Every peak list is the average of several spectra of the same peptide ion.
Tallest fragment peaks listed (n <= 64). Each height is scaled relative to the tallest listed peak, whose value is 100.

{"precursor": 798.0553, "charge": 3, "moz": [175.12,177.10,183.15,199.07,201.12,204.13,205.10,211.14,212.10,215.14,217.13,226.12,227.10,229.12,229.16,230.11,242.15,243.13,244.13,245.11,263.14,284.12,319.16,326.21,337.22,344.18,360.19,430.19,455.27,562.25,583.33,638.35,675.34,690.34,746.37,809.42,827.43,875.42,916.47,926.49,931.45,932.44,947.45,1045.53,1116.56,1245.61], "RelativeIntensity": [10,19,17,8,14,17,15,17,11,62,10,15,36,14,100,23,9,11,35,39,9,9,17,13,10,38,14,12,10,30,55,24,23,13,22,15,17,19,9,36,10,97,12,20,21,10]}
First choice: GFIDSAVQESLEAIGEALNEN[Deamidated]GK
Match probability: 98%
Other possibilities: nothing close
Mods: deamidation on N21
Chemical formula: C102H162N26O40
Protein match: Ribosomal protein uS12 methylthiotransferase RimO (rimO, P0AEI4)
Protein positions: 54-76
Labelled peaks: 932.44 y9; 562.25 y5; 675.34 y6; 746.37 y7; 1116.56 y11; 1045.53 y10; 875.42 y8; 177.10 a2; 319.16 y3; 204.13 y2; 205.10 b2; 690.34 b7; 430.19 y4-H2O; 947.45 b9; 1245.61 y12; 242.15 int(AIG)

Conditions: The sample was sourced from Escherichia coli. MS/MS fragmentation: HCD.